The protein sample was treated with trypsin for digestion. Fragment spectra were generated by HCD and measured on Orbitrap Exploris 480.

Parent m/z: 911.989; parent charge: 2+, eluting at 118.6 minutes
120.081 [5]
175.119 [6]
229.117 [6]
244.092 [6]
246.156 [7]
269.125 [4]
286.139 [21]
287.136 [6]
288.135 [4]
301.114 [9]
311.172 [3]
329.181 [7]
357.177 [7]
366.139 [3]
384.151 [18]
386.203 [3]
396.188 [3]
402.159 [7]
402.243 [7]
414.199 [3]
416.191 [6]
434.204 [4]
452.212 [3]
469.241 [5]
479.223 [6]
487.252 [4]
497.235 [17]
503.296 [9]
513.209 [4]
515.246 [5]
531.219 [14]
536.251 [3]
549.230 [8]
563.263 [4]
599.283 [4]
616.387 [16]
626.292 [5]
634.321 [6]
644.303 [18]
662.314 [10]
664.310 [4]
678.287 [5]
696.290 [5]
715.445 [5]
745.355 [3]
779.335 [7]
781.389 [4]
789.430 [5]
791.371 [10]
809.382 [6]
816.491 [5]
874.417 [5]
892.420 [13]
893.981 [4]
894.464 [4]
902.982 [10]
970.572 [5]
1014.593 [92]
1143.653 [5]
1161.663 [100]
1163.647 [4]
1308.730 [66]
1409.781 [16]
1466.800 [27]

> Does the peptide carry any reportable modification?
No modification to report.

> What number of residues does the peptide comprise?
The peptide is 18 residues long.

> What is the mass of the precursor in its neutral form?
1821.963 Da = 2 × (m/z − 1.00728).

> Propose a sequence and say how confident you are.
IDGAGTFFTPTVLTGVAR
Conf.: 99%

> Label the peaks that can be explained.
{"Imm-F": 120.081, "y1": 175.119, "b2": 229.117, "int. DGA": 244.092, "y2": 246.156, "b3": 286.139, "int. GAGT": 287.136, "int. DGAG": 301.114, "a4": 329.181, "b4": 357.177, "a5": 386.203, "b5-H2O": 396.188, "y4": 402.243, "b5": 414.199, "a6": 487.252, "b6-H2O": 497.235, "y5": 503.296, "b6": 515.246, "a7": 634.321, "b7-H2O": 644.303, "b7": 662.314, "y7": 715.445, "a8": 781.389, "b8-H2O": 791.371, "b8": 809.382, "y8": 816.491, "b9-H2O": 892.420, "prec-H2O++": 902.982, "y10": 1014.593, "y11-H2O": 1143.653, "y11": 1161.663, "y12": 1308.730, "y13": 1409.781, "y14": 1466.800}

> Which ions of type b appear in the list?
b2, b3, b4, b5, b6, b7 and b8.